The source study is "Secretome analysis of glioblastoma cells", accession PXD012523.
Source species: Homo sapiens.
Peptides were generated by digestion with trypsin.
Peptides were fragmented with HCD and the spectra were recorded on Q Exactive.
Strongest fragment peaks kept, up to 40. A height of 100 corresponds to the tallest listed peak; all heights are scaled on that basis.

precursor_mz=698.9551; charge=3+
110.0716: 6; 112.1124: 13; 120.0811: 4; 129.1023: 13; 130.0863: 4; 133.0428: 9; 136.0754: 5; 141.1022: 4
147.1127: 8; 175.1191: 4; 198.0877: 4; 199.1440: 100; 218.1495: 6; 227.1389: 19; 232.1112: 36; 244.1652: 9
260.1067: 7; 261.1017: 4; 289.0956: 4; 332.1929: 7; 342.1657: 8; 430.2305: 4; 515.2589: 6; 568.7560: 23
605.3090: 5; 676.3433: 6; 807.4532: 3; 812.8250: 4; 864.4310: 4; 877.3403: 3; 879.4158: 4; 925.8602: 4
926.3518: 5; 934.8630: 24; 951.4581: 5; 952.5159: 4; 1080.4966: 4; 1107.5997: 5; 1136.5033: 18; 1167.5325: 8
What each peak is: 199.1440: a2, 934.8630: y16 2+, 227.1389: b2, 129.1023: y1-H2O, 133.0428: immonium C(cam), 342.1657: b3, 147.1127: y1, 1167.5325: y11, 332.1929: y3, 218.1495: y2, 676.3433: y6, 110.0716: immonium H, 926.3518: y16-NH3 2+, 951.4581: y9, 605.3090: y5, 925.8602: y16-H2O 2+, 864.4310: y8, 130.0863: y1-NH3, 812.8250: y14 2+, 1080.4966: y10
Plausible peptides:
* (+26)-SLDEC(cam)C(cam)HSESSTAC(cam)LNAK, probability 0.80
Observed mass: 2093.843 Da